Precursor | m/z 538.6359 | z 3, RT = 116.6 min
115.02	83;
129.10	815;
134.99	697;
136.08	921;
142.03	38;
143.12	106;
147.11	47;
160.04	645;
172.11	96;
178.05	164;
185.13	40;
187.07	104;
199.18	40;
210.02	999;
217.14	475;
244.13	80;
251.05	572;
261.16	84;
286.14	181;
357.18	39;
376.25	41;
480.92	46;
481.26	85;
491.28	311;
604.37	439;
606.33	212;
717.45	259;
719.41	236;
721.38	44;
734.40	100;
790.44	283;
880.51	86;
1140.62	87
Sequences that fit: {"MIKTPYYLIDKTK": 0.99}
Chemical formula: C76H124N16O20S; Monoisotopic mass: 1612.8899 Da; Precursor mass error: -2.5 ppm; Intensity explained: 42%; Bond coverage: 7 of 12; From protein: Carboxynorspermidine/carboxyspermidine decarboxylase (nspC, Q88IS0); Protein positions: 1-13; Species: Pseudomonas putida
Peak assignments: 147.11: y1; 376.25: y3; 491.28: y4; 604.37: y5; 717.45: y6; 880.51: y7; 1140.62: y9; 734.40: b6; 129.10: y1-H2O; 217.14: a2; 136.08: immonium Y

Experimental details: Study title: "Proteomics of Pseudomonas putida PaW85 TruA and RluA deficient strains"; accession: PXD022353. Species: Pseudomonas putida KT2440. Experimental condition: strain: PaW85 (KT2440 isogenic); material: whole cells; genotype: truA deletion; medium: M9 glucose + casamino acids; time: mid-log phase. The sample was digested using trypsin. Spectra were acquired on LTQ Orbitrap XL.